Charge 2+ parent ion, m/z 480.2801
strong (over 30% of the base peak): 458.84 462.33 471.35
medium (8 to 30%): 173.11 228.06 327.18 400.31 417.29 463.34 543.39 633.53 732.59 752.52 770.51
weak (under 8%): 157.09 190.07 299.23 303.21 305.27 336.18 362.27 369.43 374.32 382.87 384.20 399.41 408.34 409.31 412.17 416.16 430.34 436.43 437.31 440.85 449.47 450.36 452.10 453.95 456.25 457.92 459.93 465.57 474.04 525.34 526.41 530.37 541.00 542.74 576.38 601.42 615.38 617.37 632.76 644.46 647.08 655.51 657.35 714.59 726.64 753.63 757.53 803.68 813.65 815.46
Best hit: [+43.0058]-LAVGTIGASK
Conf.: good
Calculated monoisotopic mass: 958.5447 Da; Precursor error: +0.9 ppm; Matched intensity: 29%; Cleavages seen: 6 of 9; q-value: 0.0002; Measured neutral mass: 958.546 Da; Residues the ladder does not order: T5-I6, A8-K10
Peak identities: b1 at 157.09, b2 at 228.06, a3 at 299.23, y3 at 305.27, b3 at 327.18, y4 at 362.27, b4 at 384.20, precursor-H2O^2 at 471.35, y6 at 576.38, y7-H2O at 615.38, y7 at 633.53, b7 at 655.51, y8 at 732.59

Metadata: This one is from Bacillus subtilis subsp. subtilis str. 168. Experimental condition: strain: 168 trp+; material: cells; extract: Lys-C digest; method: LTQ Orbitrap Elite, CID. Fragmented by CID. MS2 resolution: low (0.5 m/z tolerance).